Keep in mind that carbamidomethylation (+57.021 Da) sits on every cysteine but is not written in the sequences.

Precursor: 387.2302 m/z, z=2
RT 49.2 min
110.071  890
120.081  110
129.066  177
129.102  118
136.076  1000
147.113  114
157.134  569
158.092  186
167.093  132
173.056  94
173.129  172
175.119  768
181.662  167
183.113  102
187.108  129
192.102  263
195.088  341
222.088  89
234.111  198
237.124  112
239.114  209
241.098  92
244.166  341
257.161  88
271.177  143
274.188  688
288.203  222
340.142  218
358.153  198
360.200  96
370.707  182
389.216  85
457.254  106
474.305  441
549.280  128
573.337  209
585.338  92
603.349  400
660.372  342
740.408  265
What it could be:
#1 LSAIDVR - 0.99
Chemical formula: C33H60N10O11
Theoretical neutral mass: 772.4443 Da
Precursor mass error: +2.0 ppm
Backbone bonds with an ion: 5 of 6
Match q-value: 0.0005
Source protein: Octanoyltransferase (lipB, P9WK83)
Protein positions: 9-15
Species: Mycobacterium tuberculosis
Precursor neutral mass: 772.446 Da
Residues the ladder does not order: A3-I4
Assigned peaks: 158.092 [y(1)-NH3], 173.129 [a(2)], 175.119 [y(1)], 183.113 [b(2)-H2O], 244.166 [a(3)], 257.161 [y(2)-NH3], 274.188 [y(2)], 389.216 [y(3)], 573.337 [y(5)], 660.372 [y(6)]

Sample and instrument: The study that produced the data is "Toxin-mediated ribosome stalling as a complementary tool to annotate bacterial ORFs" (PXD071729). The sample derives from Mycobacterium tuberculosis H37Rv. Protein digestion was performed with trypsin. Instrument of acquisition: Orbitrap Eclipse.